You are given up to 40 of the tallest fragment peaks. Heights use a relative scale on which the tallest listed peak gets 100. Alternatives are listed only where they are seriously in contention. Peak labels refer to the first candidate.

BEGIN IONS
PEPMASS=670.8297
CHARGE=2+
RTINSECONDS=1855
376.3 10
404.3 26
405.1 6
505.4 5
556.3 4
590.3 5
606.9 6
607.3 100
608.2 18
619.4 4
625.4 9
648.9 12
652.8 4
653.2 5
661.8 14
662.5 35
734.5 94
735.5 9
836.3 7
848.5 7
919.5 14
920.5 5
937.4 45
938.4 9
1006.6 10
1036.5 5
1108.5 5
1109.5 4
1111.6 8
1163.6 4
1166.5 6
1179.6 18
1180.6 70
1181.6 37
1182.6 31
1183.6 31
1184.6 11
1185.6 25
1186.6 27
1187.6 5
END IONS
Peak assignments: 607.3 y5 | 836.3 y7 | 937.4 y8 | 404.3 b1 | 505.4 b2 | 619.4 b3 | 734.5 b4 | 848.5 b5 | 919.5 b6 | 1006.6 b7 | 1166.5 b8 | 590.3 y5-NH3 | 376.3 a1 | 661.8 precursor-H2O++ | 608.2 y5 iso1 | 735.5 b4 iso1 | 938.4 y8 iso1
Peptide call: [TMTpro]-VTNDNASC[Carbamidomethyl]R [firm, 99%]
Chemical formula: C46[13C]7H90N16[15N]2O20S | Calculated mass: 1339.6475 Da | Precursor error: -2.0 ppm | Bond coverage: 8 of 8 | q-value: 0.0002 | Source protein: CCN family member 2 (CCN2, P29279) | Species: Homo sapiens | Order taken from the database: none

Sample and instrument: Material from Homo sapiens was analysed. Experimental condition: material: cultured cells; extract: OOPS interface (RNA-bound proteins); mixed conditions: mesothelioma patient-derived cell lines 7T, 8T, 13T and healthy primary control cells. Peptides were generated by digestion with trypsin. MS2 spectra: CID, acquired on Orbitrap Fusion Lumos. Fragment masses are of low resolution, good to about 0.5 m/z.